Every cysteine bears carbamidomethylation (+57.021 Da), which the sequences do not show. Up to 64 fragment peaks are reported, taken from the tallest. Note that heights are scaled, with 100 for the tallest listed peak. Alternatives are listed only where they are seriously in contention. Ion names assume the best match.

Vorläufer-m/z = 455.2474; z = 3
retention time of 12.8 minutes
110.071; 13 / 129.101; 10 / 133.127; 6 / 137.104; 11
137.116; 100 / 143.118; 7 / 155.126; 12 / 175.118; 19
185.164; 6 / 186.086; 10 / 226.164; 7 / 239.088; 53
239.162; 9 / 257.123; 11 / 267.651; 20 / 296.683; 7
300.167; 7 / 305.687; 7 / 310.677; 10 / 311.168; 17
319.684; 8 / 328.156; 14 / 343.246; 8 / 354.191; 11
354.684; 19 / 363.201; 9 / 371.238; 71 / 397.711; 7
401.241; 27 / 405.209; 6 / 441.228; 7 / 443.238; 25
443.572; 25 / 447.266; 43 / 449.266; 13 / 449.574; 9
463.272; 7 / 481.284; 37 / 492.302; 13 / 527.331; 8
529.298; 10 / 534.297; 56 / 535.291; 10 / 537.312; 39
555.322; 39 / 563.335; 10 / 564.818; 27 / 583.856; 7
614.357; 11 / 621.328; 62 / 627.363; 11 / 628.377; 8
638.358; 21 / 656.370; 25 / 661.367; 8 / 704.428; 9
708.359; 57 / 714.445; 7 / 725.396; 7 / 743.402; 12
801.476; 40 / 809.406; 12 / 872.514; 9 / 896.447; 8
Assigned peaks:
* 175.12 = y1 +R
* 447.27 = y4 +GSK
* 534.30 = y5 +S
* 267.65 = y5^2
* 621.33 = y6 +S
* 311.17 = y6^2
* 708.36 = y7 +S
* 354.68 = y7^2
* 809.41 = y8 +T
* 405.21 = y8^2
* 896.45 = y9 +S
* 371.24 = b3 +RTL
* 555.32 = b5 +PS
* 656.37 = b6 +T
* 743.40 = b7 +S
* 537.31 = b5-18
* 638.36 = b6-18
* 319.68 = b6-18^2
* 725.40 = b7-18
* 363.20 = b7-18^2
* 343.25 = a3
* 527.33 = a5
* 628.38 = a6
* 449.57 = precursor-17^3
Putative IDs:
1. RTLPSTSSSGSKR (very strong)
Formula: C54H98N20O21
Backbone bonds with an ion: 8 of 12
Precursor neutral mass: 1362.720 Da

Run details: Derived from Homo sapiens. Recorded for this sample: extract: whole proteome; method: triplex SILAC (light/medium/heavy), basic reversed-phase fractionation, Q Exactive; silac mix: light lenalidomide 1 uM, medium lenalidomide 10 uM, heavy DMSO; fraction: 22. The digestion used trypsin. How were the ions fragmented? By HCD.